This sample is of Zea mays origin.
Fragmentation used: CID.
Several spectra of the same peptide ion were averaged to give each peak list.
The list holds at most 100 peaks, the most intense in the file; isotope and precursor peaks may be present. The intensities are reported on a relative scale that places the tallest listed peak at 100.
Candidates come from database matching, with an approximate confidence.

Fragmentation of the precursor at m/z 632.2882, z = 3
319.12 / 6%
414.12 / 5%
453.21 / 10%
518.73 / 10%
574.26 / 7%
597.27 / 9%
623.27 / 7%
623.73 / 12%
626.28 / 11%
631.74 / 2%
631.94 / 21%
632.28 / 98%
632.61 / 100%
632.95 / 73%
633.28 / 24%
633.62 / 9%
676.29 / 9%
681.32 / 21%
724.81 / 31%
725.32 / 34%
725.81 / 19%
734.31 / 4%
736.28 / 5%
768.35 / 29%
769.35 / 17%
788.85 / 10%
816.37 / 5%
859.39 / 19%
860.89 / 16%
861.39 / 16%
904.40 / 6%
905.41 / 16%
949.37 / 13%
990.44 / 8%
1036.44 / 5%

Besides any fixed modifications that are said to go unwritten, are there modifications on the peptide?
None to report.

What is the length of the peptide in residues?
Length: 16 residues.

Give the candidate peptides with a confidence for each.
SSGSKPWEMHSYSQQR
ID confidence: 99%
Could also be: n/a

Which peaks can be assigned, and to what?
| m/z | ion |
|---|---|
| 681.32 | y5 |
| 768.35 | y6 |
| 905.41 | y7 |
| 453.21 | y7^2 |
| 1036.44 | y8 |
| 518.73 | y8^2 |
| 676.29 | y10^2 |
| 724.81 | y11^2 |
| 788.85 | y12^2 |
| 574.26 | y14^3 |
| 904.40 | y15^2 |
| 319.12 | b4 |
| 859.39 | b8 |
| 990.44 | b9 |
| 626.28 | precursor-H2O^3 |
| 632.28 | precursor^3 |
| 632.61 | precursor^3 13C |
| 632.95 | precursor^3 13C2 |
| 633.28 | precursor^3 13C3 |
| 725.32 | y11^2 13C |
| 725.81 | y11^2 13C2 |
| 769.35 | y6 13C |